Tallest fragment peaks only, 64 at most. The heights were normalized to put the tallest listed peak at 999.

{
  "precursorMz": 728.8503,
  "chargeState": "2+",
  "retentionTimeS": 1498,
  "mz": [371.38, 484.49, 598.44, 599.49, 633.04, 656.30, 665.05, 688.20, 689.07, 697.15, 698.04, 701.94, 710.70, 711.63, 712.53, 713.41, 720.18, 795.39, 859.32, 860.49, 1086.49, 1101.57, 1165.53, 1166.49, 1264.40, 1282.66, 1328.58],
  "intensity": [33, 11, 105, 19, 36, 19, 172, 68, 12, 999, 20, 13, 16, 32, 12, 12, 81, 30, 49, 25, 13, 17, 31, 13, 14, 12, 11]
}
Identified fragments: y3 (371.38) | y5 (598.44) | y5 iso1 (599.49) | y11^2 (665.05) | p-H2O^2 (720.18) | b7 (859.32) | b9 (1086.49) | b11 (1282.66)
Putative peptide: KYGM[Oxidation]TM[Oxidation]DNLPVR, probability 0.99
Modifications: oxidation on M4 and oxidation on M6
Formula: C61H101N17O20S2
Monoisotopic mass: 1455.6850 Da
Explained intensity: 26%
From protein: Uncharacterized protein (CGI_10005411, K1R4R5)
Residues whose order the peaks leave open: Y2-D7, N8-L9, P10-V11

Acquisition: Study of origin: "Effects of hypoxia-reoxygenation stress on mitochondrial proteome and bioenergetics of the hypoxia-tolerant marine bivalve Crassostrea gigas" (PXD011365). The sample is from Magallana gigas. The sample: material: gill mitochondria. The digesting enzyme was trypsin. Fragmentation type: CID. MS2 resolution: low (0.5 m/z tolerance).